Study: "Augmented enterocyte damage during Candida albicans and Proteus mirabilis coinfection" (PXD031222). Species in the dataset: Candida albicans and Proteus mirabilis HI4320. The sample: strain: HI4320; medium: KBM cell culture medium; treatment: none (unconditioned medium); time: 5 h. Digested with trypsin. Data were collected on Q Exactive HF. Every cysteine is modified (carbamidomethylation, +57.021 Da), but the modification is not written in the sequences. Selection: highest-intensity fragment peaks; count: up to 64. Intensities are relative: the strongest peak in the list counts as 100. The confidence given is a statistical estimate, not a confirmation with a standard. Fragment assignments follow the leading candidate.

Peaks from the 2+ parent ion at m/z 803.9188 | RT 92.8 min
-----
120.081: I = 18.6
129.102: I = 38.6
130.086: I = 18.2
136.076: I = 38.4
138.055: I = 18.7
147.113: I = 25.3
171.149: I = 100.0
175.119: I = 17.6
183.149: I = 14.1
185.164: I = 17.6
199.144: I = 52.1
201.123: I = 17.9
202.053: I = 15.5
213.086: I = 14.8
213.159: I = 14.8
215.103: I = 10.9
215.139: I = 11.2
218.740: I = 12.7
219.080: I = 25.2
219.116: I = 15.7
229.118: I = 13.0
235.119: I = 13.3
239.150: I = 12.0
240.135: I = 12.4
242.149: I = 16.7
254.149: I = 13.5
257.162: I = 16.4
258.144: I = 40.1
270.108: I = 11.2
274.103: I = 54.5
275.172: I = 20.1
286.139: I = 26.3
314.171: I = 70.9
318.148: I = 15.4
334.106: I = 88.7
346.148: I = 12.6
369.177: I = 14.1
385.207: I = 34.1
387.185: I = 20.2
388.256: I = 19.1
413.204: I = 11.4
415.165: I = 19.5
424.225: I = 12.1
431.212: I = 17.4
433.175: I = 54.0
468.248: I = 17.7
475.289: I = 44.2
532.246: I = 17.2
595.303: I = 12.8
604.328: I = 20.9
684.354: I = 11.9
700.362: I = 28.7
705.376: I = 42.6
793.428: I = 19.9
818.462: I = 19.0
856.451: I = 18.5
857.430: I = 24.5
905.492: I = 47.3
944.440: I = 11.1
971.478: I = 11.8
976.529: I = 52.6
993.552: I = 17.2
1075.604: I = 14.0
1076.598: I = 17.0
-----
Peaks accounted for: 147.113: y1, 275.172: y2, 388.256: y3, 475.289: y4, 604.328: y5, 705.376: y6, 818.462: y7, 905.492: y8, 976.529: y9, 1075.604: y10, 199.144: b2, 314.171: b3, 385.207: b4, 532.246: b5, 129.102: y1-H2O, 130.086: y1-NH3, 257.162: y2-H2O, 258.144: y2-NH3, 468.248: b5-CH4SO, 171.149: a2, 201.123: int SI, 215.103: int VD, 215.139: int IT, 219.080: int AM[+15.9949], 242.149: int LQ, 286.139: int VDA, 318.148: int AM[+15.9949]V, 334.106: int DAM[+15.9949], 431.212: int SITE, 433.175: int VDAM[+15.9949], 1076.598: y10 M+1
Suggested sequence: VVDAM[+15.9949]VASITESLQK
Assignment confidence: 0.99
Elemental formula: C68H119N17O25S
Bond coverage: 13 of 14
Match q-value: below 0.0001
From protein: DNA-binding protein HU-beta (hupB, B4EU56)
Residues: 24-38
Protein's organism: Proteus mirabilis